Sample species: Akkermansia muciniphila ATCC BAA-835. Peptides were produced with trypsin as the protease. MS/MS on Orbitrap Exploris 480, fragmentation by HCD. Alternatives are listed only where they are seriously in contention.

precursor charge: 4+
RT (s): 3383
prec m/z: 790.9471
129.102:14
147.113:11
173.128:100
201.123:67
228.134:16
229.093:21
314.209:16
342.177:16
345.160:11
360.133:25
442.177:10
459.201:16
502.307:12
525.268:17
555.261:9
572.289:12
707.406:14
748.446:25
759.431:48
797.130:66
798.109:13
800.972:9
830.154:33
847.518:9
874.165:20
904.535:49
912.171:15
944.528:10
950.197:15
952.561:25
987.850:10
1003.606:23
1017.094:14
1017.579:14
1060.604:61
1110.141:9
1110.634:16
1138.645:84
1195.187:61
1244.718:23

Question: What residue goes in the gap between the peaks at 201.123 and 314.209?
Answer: The residue mass of leucine or isoleucine (L/I) is 113.084, which matches the gap of 113.086.

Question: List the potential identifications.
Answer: SLLNNMVIGVSEGFVKNLEIVGVGFRAAVK (99%)

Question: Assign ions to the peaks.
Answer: 129.102 -> y1-H2O | 147.113 -> y1 | 173.128 -> a2 | 201.123 -> b2 | 228.134 -> internal-LN | 229.093 -> internal-NN | 314.209 -> b3 | 342.177 -> internal-LNN | 345.160 -> internal-NMV | 360.133 -> internal-NNM | 459.201 -> internal-NNMV | 502.307 -> y10²⁺ | 525.268 -> b5-NH3 | 707.406 -> y20³⁺ | 748.446 -> y7 | 759.431 -> y22³⁺ | 797.130 -> y23³⁺ | 800.972 -> y15²⁺ | 830.154 -> y24³⁺ | 847.518 -> y8 | 904.535 -> y9 | 952.561 -> y18²⁺ | 1003.606 -> y10 | 1017.094 -> y19²⁺ | 1060.604 -> y20²⁺ | 1110.141 -> y21²⁺ | 1110.634 -> y21²⁺ iso1 | 1138.645 -> y22²⁺ | 1195.187 -> y23²⁺ | 1244.718 -> y24²⁺

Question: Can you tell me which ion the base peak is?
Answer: Identity of m/z 173.128: a2 - the first 2 residues (SL), charge 1+, minus CO.

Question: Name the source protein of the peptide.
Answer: Large ribosomal subunit protein uL6 (rplF, B2UQM5), residues 70 to 99.

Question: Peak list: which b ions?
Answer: b2 and b3.